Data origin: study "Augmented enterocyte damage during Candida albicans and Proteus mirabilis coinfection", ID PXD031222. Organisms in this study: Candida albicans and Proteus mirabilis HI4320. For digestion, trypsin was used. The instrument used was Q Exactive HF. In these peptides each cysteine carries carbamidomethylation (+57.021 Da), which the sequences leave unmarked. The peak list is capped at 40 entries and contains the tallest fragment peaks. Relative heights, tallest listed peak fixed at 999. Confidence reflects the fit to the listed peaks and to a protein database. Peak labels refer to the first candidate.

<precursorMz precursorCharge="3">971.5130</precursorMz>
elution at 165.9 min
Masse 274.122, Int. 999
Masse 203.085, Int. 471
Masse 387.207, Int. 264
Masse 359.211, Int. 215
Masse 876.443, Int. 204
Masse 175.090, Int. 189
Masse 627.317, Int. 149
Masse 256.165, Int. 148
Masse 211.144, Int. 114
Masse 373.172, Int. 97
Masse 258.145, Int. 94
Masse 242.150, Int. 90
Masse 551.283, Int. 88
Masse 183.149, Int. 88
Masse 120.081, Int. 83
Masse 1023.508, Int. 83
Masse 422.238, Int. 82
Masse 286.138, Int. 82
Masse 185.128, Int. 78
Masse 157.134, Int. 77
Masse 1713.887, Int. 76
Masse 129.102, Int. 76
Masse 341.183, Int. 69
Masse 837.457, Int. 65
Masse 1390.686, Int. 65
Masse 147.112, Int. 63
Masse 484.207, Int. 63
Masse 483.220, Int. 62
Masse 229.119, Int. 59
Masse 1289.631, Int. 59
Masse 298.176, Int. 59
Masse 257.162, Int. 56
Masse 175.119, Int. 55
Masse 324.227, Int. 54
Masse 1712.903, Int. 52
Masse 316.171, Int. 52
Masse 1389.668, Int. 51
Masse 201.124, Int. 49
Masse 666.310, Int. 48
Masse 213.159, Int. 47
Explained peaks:
  147.112 y1+ +K
  422.238 y3+ +FQ
  551.283 y4+ +E
  666.310 y5+ +D
  876.443 y7+ +PI
  1023.508 y8+ +F
  1389.668 y11+ +THQ
  1712.903 y14+ +PII
  203.085 b2+ +MA
  274.122 b3+ +A
  387.207 b4+ +L
  129.102 y1-H2O+
  257.162 y2-H2O+
  258.145 y2-NH3+
  175.090 a2+
  359.211 a4+
  157.134 int AL-CO
  183.149 int PI-CO
  185.128 int AL
  201.124 int LS
  211.144 int PI
  229.119 int LD
  242.150 int IQ
  256.165 int AAL
  286.138 int GLD
  298.176 int LSP
  324.227 int PII
  373.172 int SGLD
  120.081 imm F
Possible sequences:
- MAALIQSGLDLSPIITHQFPIDEFQK 90%
Formula: C133H210N32O39S
Precursor mass error: +0.6 ppm
Matched intensity: 84%
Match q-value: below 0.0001
Protein match: L-threonine 3-dehydrogenase (tdh, B4F134)
Residues the ladder does not order: M1-A2, I5-S12, P13-I15, T16-Q18, P20-I21, F24-Q25